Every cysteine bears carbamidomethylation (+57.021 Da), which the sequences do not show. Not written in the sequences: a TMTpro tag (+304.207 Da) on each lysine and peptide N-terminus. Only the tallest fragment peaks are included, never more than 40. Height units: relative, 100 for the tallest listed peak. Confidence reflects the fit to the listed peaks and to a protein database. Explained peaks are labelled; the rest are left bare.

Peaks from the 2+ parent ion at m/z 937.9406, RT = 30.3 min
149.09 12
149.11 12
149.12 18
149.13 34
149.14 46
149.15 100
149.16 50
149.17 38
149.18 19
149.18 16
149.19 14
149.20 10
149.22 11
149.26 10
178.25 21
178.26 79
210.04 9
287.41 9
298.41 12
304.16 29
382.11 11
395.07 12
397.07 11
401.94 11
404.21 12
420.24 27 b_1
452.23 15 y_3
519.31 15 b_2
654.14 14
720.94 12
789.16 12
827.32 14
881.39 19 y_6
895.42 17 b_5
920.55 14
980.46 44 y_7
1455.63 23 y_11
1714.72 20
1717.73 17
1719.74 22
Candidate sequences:
1. DVTCDVHYENYR - fairly high
PTMs: only the fixed ones
Calculated monoisotopic mass: 1873.8590 Da
Precursor error: +4.1 ppm
Share of listed intensity explained: 18%
Backbone bonds with an ion: 5 of 11
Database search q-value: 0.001
Order taken from the database: T3-D5, H7-E9, N10-R12

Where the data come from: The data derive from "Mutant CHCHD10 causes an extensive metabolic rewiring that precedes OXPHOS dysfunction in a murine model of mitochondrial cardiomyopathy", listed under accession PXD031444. The sample comes from Mus musculus. Experimental condition: material: heart. Digest: trypsin. Fragment spectra were generated by HCD and measured on Orbitrap Fusion Lumos.